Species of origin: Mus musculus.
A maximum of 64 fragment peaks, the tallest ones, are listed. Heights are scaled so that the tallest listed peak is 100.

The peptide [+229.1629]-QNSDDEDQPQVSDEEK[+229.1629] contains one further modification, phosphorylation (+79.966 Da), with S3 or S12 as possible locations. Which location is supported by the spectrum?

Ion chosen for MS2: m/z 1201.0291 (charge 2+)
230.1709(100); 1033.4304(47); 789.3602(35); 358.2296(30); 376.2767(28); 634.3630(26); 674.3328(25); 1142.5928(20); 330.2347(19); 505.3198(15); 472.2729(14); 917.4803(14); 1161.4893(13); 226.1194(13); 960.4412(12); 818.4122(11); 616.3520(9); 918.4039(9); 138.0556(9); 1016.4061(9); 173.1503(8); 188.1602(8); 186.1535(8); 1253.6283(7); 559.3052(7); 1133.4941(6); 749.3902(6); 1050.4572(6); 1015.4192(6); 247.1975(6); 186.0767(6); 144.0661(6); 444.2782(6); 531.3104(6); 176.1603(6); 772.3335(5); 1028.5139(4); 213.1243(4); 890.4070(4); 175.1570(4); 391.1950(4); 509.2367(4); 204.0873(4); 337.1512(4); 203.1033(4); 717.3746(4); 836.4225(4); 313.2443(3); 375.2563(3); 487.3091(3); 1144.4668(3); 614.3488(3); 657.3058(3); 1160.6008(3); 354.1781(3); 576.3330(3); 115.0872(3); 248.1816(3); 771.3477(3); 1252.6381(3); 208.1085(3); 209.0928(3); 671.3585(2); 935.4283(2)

The fragment evidence, b4 at 674.3328, b5 at 789.3602 and b7 at 1033.4304, agrees with S12 but not with S3. [+229.1629]-QNSDDEDQPQVS[+79.9663]DEEK[+229.1629], with S12 as the site.

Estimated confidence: 99%
What each peak is:
internal-QP: 226.1194
cleaved tag: 230.1709
a1: 330.2347
internal-QPQ: 354.1781
b1: 358.2296
y1: 376.2767
a2: 444.2782
b2: 472.2729
y2-H2O: 487.3091
y2: 505.3198
a3: 531.3104
b3: 559.3052
y3-H2O: 616.3520
y3: 634.3630
b4-NH3: 657.3058
b4: 674.3328
y4: 749.3902
b5-H2O: 771.3477
b5-NH3: 772.3335
b5: 789.3602
y5-H3PO4: 818.4122
a6: 890.4070
y6-H3PO4: 917.4803
b6: 918.4039
b7-NH3: 1016.4061
b7: 1033.4304
a8: 1133.4941
y8-H3PO4: 1142.5928
b8-NH3: 1144.4668
b8: 1161.4893